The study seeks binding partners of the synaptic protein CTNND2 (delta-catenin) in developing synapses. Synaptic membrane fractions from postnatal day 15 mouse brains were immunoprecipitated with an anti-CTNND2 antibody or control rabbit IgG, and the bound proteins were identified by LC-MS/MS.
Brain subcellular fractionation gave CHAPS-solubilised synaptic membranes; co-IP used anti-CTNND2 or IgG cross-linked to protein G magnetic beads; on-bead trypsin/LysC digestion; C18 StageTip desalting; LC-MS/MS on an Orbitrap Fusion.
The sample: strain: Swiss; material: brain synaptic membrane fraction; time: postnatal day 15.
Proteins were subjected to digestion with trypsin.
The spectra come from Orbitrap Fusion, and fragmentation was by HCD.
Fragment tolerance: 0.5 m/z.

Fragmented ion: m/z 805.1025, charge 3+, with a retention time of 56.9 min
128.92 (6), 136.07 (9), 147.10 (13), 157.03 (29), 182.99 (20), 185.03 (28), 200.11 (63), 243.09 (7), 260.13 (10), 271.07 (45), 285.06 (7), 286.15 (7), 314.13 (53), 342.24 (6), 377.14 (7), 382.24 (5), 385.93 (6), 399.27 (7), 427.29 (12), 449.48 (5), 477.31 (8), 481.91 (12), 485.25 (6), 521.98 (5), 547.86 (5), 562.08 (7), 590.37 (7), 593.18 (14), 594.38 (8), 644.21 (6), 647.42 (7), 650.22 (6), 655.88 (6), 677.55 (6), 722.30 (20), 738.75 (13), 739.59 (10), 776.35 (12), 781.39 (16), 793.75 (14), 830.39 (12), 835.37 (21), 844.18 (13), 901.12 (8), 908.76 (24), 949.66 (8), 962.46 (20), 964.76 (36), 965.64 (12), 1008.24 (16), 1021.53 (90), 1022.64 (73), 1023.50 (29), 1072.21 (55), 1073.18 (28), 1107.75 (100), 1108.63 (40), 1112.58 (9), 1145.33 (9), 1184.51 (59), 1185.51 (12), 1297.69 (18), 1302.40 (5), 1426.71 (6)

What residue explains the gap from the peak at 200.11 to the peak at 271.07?
Spacing 70.96 -> alanine (A), residue mass 71.04.

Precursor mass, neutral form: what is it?
Evaluating 3 × (m/z − 1.00728) gives 2412.286 Da.

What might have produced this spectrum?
{"AQAVDIETRKPLEPESEFIIK": "99%"}

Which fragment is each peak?
y1-H2O (128.92); b3++ (136.07); y1 (147.10); b2-NH3 (182.99); b2 (200.11); y2 (260.13); b3 (271.07); a4 (342.24); y12+++ (477.31); y8++ (481.91); b5 (485.25); b10-H2O++ (547.86); y19+++ (738.75); y20+++ (781.39); y13++ (793.75); b15-H2O++ (830.39); y14-NH3++ or y14-H2O++ (835.37); y14++ (844.18); y15++ (908.76); y8 (962.46); y16++ (964.76); y18++ (1072.21); y19++ (1107.75); b10 (1112.58)

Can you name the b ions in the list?
b2, b3, b5 and b10.

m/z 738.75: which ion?
Assignment for m/z 738.75: y19+++, i.e. the last 19 residues (AVDIETRKPLEPESEFIIK), charge 3+.

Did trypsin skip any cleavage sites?
The count is 1, after R9.

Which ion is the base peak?
Peak at m/z 1107.75, assigned y19++: the last 19 residues (AVDIETRKPLEPESEFIIK), charge 2+.